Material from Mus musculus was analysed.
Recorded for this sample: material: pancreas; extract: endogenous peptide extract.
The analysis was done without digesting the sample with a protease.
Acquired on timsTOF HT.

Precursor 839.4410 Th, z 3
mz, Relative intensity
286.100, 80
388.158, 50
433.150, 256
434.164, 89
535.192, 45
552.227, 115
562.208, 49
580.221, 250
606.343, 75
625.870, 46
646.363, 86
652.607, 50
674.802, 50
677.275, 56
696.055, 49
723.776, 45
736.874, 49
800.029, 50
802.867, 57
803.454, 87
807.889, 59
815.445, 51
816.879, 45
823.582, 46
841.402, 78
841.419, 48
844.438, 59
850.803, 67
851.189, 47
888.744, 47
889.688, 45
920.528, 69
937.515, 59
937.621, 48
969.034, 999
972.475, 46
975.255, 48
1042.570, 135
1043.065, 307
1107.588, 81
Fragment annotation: 286.100 [b3-H2O], 433.150 [b4], 552.227 [a5], 562.208 [b5-H2O], 580.221 [b5], 625.870 [y11 2+], 677.275 [b6], 803.454 [y15 2+], 937.515 [y8-NH3], 969.034 [y18 2+], 1042.570 [y19 2+], 1043.065 [y19 2+ isotope]
Ranked matches: {"SSEEFPSFGAQVAPKTLPWGPKR": 0.60}